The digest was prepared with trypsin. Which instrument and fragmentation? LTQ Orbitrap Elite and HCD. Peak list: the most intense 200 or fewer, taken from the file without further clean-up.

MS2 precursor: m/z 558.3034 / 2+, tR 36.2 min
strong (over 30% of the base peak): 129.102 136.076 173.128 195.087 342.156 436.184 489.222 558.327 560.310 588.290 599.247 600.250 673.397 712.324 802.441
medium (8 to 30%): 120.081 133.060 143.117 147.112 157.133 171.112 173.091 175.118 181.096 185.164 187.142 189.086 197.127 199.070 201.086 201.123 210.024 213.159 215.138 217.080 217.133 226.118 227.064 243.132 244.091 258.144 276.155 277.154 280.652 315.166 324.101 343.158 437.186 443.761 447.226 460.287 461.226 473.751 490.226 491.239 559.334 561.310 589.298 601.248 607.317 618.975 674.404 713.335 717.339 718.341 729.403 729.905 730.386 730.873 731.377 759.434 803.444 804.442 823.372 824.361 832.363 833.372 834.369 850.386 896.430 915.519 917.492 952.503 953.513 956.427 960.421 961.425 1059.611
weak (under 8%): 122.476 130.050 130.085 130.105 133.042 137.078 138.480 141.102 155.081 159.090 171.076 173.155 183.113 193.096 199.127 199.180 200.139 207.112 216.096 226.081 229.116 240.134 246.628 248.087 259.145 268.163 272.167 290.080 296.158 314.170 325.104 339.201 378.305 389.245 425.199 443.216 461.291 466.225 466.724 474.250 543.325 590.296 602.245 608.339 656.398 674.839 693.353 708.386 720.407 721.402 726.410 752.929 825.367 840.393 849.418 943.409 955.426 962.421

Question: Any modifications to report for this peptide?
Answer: No, none to report.

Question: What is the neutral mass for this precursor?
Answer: Take the m/z, subtract 1.00728, multiply what remains by 2, and you get 1114.592 Da.

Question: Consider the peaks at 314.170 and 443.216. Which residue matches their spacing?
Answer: The residue mass of glutamate (E) is 129.043, which matches the gap of 129.046.

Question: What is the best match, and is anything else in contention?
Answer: EAIELLNSAR
Confidence: firm, 99%

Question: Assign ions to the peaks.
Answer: {"175.118": "y1", "447.226": "y4", "560.310": "y5", "673.397": "y6", "802.441": "y7", "915.519": "y8", "201.086": "b2", "314.170": "b3", "443.216": "b4", "296.158": "b3-H2O", "425.199": "b4-H2O", "173.091": "a2", "561.310": "y5 13C", "674.404": "y6 13C", "803.444": "y7 13C", "804.442": "y7 13C2"}
Probably co-isolated: GHFFVEDQIYC[Carbamidomethyl]EK (3+, m/z 557.92): y1 147.112, b2 195.087, y2 276.155, b3 342.156, y3 436.184, b4 489.222, b5 588.290, y4 599.247, b7 832.363, y6 840.393, b8 960.421